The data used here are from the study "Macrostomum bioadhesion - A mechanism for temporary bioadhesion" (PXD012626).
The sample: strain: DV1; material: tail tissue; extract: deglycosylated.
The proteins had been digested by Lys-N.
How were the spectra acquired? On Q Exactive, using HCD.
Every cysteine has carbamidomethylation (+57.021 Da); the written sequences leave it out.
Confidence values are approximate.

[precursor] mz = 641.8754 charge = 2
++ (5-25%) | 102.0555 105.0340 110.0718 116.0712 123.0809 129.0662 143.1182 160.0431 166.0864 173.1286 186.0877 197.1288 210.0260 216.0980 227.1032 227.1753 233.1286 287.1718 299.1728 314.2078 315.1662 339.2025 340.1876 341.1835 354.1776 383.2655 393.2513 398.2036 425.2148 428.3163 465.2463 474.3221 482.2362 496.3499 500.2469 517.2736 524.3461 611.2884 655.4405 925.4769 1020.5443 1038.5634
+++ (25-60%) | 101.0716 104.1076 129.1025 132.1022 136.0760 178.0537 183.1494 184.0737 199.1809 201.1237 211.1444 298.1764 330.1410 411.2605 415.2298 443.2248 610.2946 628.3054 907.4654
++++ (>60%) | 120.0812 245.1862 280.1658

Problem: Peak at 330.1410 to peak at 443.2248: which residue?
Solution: Gap: 113.0838 | Match: leucine or isoleucine (L/I) | Residue mass: 113.0841

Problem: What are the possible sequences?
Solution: GASGGIGQPLSLLL
Confidence: confident, 99%

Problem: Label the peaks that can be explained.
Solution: a2 101.0716 | b2 129.0662 | y1 132.1022 | b3 216.0980 | y2-H2O 227.1753 | y2 245.1862 | internal-PLS-H2O 280.1658 | internal-PLS 298.1764 | internal-IGQ 299.1728 | internal-LSL 314.2078 | internal-SGGI 315.1662 | b5 330.1410 | internal-QPL 339.2025 | internal-PLSL 411.2605 | a6 415.2298 | b6-H2O 425.2148 | b6 443.2248 | b7-H2O 482.2362 | b7 500.2469 | internal-PLSLL 524.3461 | b8-H2O 610.2946 | b8 628.3054 | y6 655.4405 | b11-H2O 907.4654 | b11 925.4769 | b12-H2O 1020.5443 | b12 1038.5634

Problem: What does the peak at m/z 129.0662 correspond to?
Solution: That peak, m/z 129.0662, is b2: the first 2 residues (GA), charge 1+.

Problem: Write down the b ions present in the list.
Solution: b2, b3, b5, b6, b7, b8, b11 and b12.

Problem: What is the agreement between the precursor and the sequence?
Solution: Taking 641.8719 as the calculated m/z, the error equals +5.4 ppm.